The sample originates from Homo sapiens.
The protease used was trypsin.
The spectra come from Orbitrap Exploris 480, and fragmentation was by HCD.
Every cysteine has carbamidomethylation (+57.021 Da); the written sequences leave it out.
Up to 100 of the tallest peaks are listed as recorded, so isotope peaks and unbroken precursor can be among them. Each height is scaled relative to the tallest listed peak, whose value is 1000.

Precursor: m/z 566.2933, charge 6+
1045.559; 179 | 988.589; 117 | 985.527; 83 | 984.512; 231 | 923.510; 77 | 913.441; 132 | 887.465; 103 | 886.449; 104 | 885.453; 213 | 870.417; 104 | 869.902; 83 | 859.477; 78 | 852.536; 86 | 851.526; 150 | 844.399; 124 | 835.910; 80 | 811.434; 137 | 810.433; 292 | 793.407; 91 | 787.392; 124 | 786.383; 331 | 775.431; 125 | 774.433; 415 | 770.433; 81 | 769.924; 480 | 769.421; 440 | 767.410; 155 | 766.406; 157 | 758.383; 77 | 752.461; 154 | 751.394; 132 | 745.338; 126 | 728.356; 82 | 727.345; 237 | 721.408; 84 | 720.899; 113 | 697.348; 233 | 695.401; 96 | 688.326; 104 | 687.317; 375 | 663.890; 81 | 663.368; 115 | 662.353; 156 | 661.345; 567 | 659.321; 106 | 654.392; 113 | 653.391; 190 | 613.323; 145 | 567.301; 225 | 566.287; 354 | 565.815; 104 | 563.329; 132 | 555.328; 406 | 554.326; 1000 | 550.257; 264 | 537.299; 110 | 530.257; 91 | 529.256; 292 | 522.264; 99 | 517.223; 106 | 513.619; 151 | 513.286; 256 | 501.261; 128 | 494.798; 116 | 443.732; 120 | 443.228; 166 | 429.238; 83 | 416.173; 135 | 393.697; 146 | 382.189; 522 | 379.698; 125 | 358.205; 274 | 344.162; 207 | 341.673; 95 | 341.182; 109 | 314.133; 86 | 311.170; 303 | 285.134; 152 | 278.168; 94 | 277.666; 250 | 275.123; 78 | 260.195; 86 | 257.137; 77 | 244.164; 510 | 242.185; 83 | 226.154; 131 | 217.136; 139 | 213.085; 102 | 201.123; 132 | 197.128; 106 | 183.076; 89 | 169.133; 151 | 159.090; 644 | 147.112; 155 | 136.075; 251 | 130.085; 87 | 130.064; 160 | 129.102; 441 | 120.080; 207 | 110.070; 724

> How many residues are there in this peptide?
It has 30 residues.

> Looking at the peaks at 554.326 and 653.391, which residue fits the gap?
The interval measures 99.065 and matches valine (V), residue mass 99.068.

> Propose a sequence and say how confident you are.
IMHFPTWVDLKGEDSVPDTVHHVVVPVNPK, 99%

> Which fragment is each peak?
y1 = 147.112; y2 = 244.164; y3 = 358.205; y5 = 554.326; y5++ = 277.666; y6 = 653.391; y7 = 752.461; y8 = 851.526; y9 = 988.589; y9++ = 494.798; y10++ = 563.329; y13++ = 720.899; y14++ = 769.421; y14+++ = 513.286; y18++ = 984.512; b3 = 382.189; b4 = 529.256; b6 = 727.345; b7 = 913.441; y1-H2O = 129.102; y1-NH3 = 130.085; y2-H2O = 226.154; y3-NH3 = 341.182; y5-NH3 = 537.299; y15-NH3++ = 810.433; b15-H2O++ = 869.902; b15-NH3++ = 870.417; a2 = 217.136; a4 = 501.261; internal VP-CO = 169.133; internal VP = 197.128; internal TV = 201.123; internal PD = 213.085; internal LK = 242.185; internal HF-CO = 257.137; internal HH = 275.123; internal HF = 285.134; internal PVN = 311.170; internal PDT = 314.133; internal MHF = 416.173; internal PDTVH = 550.257; internal PDTVHH = 687.317; immonium H = 110.070; immonium F = 120.080; immonium W = 159.090; y5++ iso1 = 278.168; y14+++ iso1 = 513.619; b4 iso1 = 530.257; y5 iso1 = 555.328; y6 iso1 = 654.392; internal PDTVHH iso1 = 688.326; y14++ iso1 = 769.924; y8 iso1 = 852.536
Further peaks fit a co-eluting peptide: DIKPENLLLGSAGELK/3 at m/z 566.32, with y2 = 260.195; y7 = 661.345; b6 = 697.348; y8 = 774.433; b8 = 923.510